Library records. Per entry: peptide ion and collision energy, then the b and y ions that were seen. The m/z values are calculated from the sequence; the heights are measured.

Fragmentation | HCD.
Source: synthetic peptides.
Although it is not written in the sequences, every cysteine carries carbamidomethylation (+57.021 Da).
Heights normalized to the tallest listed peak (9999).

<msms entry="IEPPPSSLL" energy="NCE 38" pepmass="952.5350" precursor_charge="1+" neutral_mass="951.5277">
<mz_array>243.134 245.186 332.218 340.187 419.250 437.239 516.303 613.356 710.408</mz_array>
<intensity_array>436 149 120 118 86 165 1533 9999 4001</intensity_array>
<label>"b2" "y2" "y3" "b3" "y4" "b4" "y5" "y6" "y7"</label>
</msms>

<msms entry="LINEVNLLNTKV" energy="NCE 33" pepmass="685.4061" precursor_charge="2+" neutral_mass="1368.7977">
<mz_array>118.086 227.175 246.181 341.218 347.229 401.245 461.272 470.261 569.329 572.322 574.356 683.372 687.440 796.456 801.483 900.551 909.540 1023.583 1029.594 1143.637 1256.721</mz_array>
<intensity_array>151 8754 3313 5927 2352 64 6708 3281 790 166 4545 1695 1926 775 6650 5014 173 75 2273 9999 620</intensity_array>
<label>"y1" "b2" "y2" "b3" "y3" "y7(2+)" "y4" "b4" "b5" "y10(2+)" "y5" "b6" "y6" "b7" "y7" "y8" "b8" "b9" "y9" "y10" "y11"</label>
</msms>

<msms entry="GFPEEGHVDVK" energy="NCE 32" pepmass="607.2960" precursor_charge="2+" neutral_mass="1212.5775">
<mz_array>147.113 205.097 246.181 361.208 392.203 456.725 460.277 505.251 578.785 597.336 654.357 754.315 783.400 853.384 912.442 968.411 1009.495</mz_array>
<intensity_array>1204 462 4187 565 86 144 482 9999 194 394 1182 123 2464 134 2059 485 3383</intensity_array>
<label>"y1" "b2" "y2" "y3" "y7(2+)" "y8(2+)" "y4" "y9(2+)" "y10(2+)" "y5" "y6" "b7" "y7" "b8" "y8" "b9" "y9"</label>
</msms>

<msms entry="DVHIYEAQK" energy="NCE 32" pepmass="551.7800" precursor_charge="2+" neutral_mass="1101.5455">
<mz_array>147.113 215.103 275.171 346.208 352.162 444.732 465.246 475.251 494.267 638.314 751.398 757.352 828.389 888.457 956.447</mz_array>
<intensity_array>2162 160 577 1743 8739 9999 2308 538 668 7055 4421 1106 1066 1221 357</intensity_array>
<label>"y1" "b2" "y2" "y3" "b3" "y7(2+)" "b4" "y4" "y8(2+)" "y5" "y6" "b6" "b7" "y7" "b8"</label>
</msms>

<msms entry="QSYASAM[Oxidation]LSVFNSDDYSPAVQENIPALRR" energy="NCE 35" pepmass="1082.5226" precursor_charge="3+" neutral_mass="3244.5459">
<mz_array>175.119 216.098 379.161 548.815 612.394 682.394 725.910 807.442 864.955 922.469 965.984 1096.540 1189.590 1246.132</mz_array>
<intensity_array>5307 2365 2369 2047 1888 1974 1799 9999 4326 1245 2944 2746 3200 2171</intensity_array>
<label>"y1" "b2" "b3" "y9(2+)" "y5" "y12(2+)" "y13(2+)" "y14(2+)" "y15(2+)" "y16(2+)" "y17(2+)" "y19(2+)" "y21(2+)" "y22(2+)"</label>
</msms>